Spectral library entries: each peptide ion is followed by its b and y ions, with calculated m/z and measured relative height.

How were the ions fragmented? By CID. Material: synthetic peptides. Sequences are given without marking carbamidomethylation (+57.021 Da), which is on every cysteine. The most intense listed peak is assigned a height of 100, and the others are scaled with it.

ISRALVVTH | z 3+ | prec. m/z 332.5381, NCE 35
156.077	6	y1
178.600	2	y3++
201.123	2	b2
228.134	9	y4++
257.124	40	y2
271.176	10	b5++
284.676	1	y5++
320.711	10	b6++
356.193	34	y3
357.224	7	b3
398.245	12	y7++
428.262	8	b4
441.761	100	y8++
455.261	20	y4
541.346	10	b5
640.414	3	b6

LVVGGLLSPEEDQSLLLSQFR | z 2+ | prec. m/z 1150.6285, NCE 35
426.271	2	b5
450.246	5	y3
537.278	30	y4
539.355	9	b6
650.362	24	y5
652.439	16	b7
739.471	16	b8
763.446	23	y6
781.396	4	y13++
824.912	2	y14++
876.530	8	y7
937.997	2	y16++
963.562	10	y8
965.567	3	b10
966.507	5	y17++
995.018	10	y18++
1044.552	18	y19++
1091.621	9	y9
1094.086	2	y20++
1094.609	4	b11
1206.648	8	y10
1209.636	4	b12
1335.690	5	y11
1337.695	5	b13
1424.727	3	b14
1464.733	2	y12
1537.811	7	b15
1561.786	100	y13
1648.818	68	y14
1650.895	28	b16
1761.902	16	y15
1763.979	15	b17
1851.011	2	b18
1989.029	2	y18

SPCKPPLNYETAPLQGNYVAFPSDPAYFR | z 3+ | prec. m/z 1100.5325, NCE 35
447.729	2	b8++
473.218	3	b4
485.251	2	y3
550.264	2	y9++
585.783	2	y10++
635.317	2	y11++
653.341	55	y5
768.367	3	y6
773.870	1	y13++
780.407	4	b7
784.893	3	b14++
802.381	2	y14++
848.922	4	b15++
855.400	6	y7
877.433	2	b16++
894.450	3	b8
922.952	3	y16++
934.454	5	b17++
952.452	100	y8
971.478	38	y17++
1006.997	12	y18++
1015.986	8	b18++
1057.514	22	b9
1065.520	12	b19++
1122.042	2	y20++
1170.558	36	y10
1174.573	27	b21++
1186.556	3	b10
1203.574	1	y21++
1223.099	4	b22++
1260.595	2	y22++
1266.615	3	b23++
1269.626	21	y11
1287.604	4	b11
1317.137	5	y23++
1324.129	20	b24++
1358.641	21	b12
1365.664	2	y24++
1408.173	2	b26++
1414.190	12	y25++
1432.690	6	y12
1455.694	1	b13
1478.237	2	y26++
1489.705	3	b27++
1546.733	3	y13
1563.239	3	b28++
1568.778	2	b14
1603.754	6	y14
1606.779	2	y28++
1731.812	2	y15
1941.949	2	y17

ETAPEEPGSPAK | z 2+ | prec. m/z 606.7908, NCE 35
302.135	4	b3
315.203	13	y3
402.235	1	y4
456.227	100	y9++
459.256	1	y5
491.746	24	y10++
556.309	79	y6
657.273	6	b6
685.352	10	y7
814.394	3	y8
898.379	4	b9
911.447	37	y9
982.484	6	y10

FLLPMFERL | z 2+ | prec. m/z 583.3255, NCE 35
261.160	43	b2
374.244	25	b3
396.707	13	y6++
417.246	2	y3
453.249	30	y7++
471.297	1	b4
509.791	1	y8++
517.778	34	b8++
564.314	2	y4
695.354	3	y5
749.405	2	b6
792.407	100	y6
905.491	18	y7
1034.549	5	b8

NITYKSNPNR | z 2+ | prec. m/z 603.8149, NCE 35
175.119	2	y1
228.134	14	b2
294.148	3	y5++
329.182	8	b3
358.196	9	y6++
386.215	17	y3
439.728	6	y7++
490.251	100	y8++
492.245	3	b4
500.258	17	y4
516.759	2	b9++
546.793	15	y9++
587.290	71	y5
620.340	2	b5
707.372	7	b6
715.385	44	y6
821.415	7	b7
878.448	46	y7
918.468	1	b8
979.496	64	y8
1032.511	4	b9

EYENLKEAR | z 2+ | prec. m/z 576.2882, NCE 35
175.119	6	y1
246.156	100	y2
293.113	5	b2
308.692	1	y5++
365.714	23	y6++
375.199	52	y3
422.156	23	b3
430.235	28	y7++
503.294	84	y4
511.767	29	y8++
536.199	3	b4
616.378	28	y5
649.283	11	b5
730.421	40	y6
777.378	5	b6
859.463	30	y7
906.420	44	b7
977.457	4	b8

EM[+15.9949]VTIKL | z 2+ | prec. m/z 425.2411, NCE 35
132.102	6	y1
260.197	100	y2
277.085	3	b2
359.694	7	b6++
360.720	3	y6++
373.281	17	y3
376.154	1	b3
474.329	37	y4
573.397	24	y5
590.285	4	b5
718.380	4	b6

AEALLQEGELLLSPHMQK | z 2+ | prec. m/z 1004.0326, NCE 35
385.208	2	b4
406.212	6	y3
498.292	5	b5
543.271	14	y4
598.329	3	y10++
626.351	3	b6
640.324	66	y5
691.361	1	y12++
727.356	100	y6
755.393	9	b7
801.430	1	b15++
811.932	6	y14++
812.415	9	b8
840.440	40	y7
866.951	3	b16++
868.474	5	y15++
903.993	11	y16++
930.980	11	b17++
941.457	17	b9
953.524	30	y8
968.514	6	y17++
1054.542	21	b10
1066.608	20	y9
1167.626	40	b11
1195.650	7	y10
1252.672	37	y11
1280.710	32	b12
1367.742	23	b13
1381.714	21	y12
1509.773	17	y13
1601.853	4	b15
1622.857	5	y14
1732.894	7	b16
1860.952	3	b17

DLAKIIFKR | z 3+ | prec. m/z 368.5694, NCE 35
175.119	2	y1
225.645	2	y3++
229.118	7	b2
282.187	1	y4++
303.214	3	y2
338.729	2	y5++
402.776	6	y6++
438.295	100	y7++
450.282	8	y3
494.837	2	y8++
541.334	2	b5
563.366	3	y4
676.450	5	y5

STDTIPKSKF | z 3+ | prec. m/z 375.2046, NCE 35
166.086	7	y1
189.087	12	b2
304.114	16	b3
360.226	13	y6++
405.162	3	b4
410.750	10	y7++
468.263	100	y8++
479.764	9	b9++
518.246	3	b5
606.361	16	y5